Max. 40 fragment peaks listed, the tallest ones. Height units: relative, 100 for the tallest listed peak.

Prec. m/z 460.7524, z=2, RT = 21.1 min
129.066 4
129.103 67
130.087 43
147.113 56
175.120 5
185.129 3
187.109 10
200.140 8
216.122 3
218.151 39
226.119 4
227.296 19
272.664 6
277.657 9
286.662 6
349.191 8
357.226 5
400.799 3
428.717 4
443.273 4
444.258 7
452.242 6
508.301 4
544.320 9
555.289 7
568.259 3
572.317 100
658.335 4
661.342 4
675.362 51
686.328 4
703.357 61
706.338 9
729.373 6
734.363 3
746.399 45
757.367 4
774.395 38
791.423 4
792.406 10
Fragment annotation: {"b5": 572.317, "y1-H2O": 129.103, "b6": 703.357, "y1": 147.113, "a6": 675.362, "a7": 746.399, "y1-NH3": 130.087, "y2": 218.151, "b7": 774.395, "a5": 544.320, "b5-H2O++": 277.657, "y2-H2O": 200.140, "y3": 349.191, "b5-NH3": 555.289, "b4": 444.258, "b5++": 286.662, "prec-NH3++": 452.242, "b3": 357.226, "b6-NH3": 686.328, "b7-NH3": 757.367}
Shortlist:
  RLSSQMAK	very high
Molecular formula: C37H69N13O12S | Monoisotopic mass: 919.4909 Da | Intensity explained: 83% | Order not fixed by the main ion series: R1-S3

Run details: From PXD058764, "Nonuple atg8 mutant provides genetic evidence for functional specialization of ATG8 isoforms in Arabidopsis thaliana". The sample was obtained from Arabidopsis thaliana. Conditions of this sample: strain: Col-0; material: seedlings, 7-day-old; extract: streptavidin pull-down of biotinylated proteins, on-bead trypsin digest. Protein cleavage by trypsin. The instrument in this experiment was Orbitrap Exploris 480; ions were fragmented by HCD.